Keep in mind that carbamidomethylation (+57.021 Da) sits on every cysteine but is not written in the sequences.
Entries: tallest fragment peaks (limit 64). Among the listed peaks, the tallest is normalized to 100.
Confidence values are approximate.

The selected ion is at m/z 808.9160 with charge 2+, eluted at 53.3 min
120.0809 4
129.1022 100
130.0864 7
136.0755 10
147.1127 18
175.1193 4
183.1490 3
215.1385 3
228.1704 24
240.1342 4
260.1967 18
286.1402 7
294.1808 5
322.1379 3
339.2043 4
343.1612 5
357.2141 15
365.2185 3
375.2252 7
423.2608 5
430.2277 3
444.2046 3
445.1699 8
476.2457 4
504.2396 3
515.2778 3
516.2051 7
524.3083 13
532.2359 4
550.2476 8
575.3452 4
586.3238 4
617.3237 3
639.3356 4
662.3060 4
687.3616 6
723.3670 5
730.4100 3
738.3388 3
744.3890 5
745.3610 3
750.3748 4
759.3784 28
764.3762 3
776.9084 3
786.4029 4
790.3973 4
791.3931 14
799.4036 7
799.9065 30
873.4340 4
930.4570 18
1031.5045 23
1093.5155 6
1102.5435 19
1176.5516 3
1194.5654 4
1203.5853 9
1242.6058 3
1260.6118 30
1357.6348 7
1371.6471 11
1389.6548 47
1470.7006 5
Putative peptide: VKEGTATGSFDTYLK, 99%
Modified residues: none
Elemental formula: C72H113N17O25
Calculated monoisotopic mass: 1615.8094 Da
Bonds covered: 14 of 14
Order not fixed by the main ion series: none
Annotation:
120.0809  Imm-F
129.1022  y1-H2O
130.0864  y1-NH3
136.0755  Imm-Y
147.1127  y1
228.1704  b2
260.1967  y2
339.2043  b3-H2O
357.2141  b3
423.2608  y3
515.2778  b5
524.3083  y4
586.3238  b6
639.3356  y5
687.3616  b7
744.3890  b8
750.3748  y14-H2O^2
759.3784  y14^2
786.4029  y6
799.9065  p-H2O^2
873.4340  y7
930.4570  y8
1031.5045  y9
1093.5155  b11
1102.5435  y10
1176.5516  b12-H2O
1194.5654  b12
1203.5853  y11
1242.6058  y12-H2O
1260.6118  y12
1357.6348  b13
1371.6471  y13-H2O
1389.6548  y13
1470.7006  b14

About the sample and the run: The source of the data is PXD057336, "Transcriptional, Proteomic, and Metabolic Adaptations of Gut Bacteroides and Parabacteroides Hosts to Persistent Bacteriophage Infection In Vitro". The study asks how gut Bacteroides and Parabacteroides hosts adapt to persistent phage infection (crAss-like and other phages), allowing phage and host to coexist. Four phage-host pairs were serially co-cultured with phage, or without phage as controls, for 5 days in FAB medium, with 4 biological replicates each. Cell pellets and culture supernatants were collected at mid-log phase on day 5 for proteomics. Cleaved with trypsin. The instrument was Orbitrap Exploris 480, and the fragmentation method was HCD.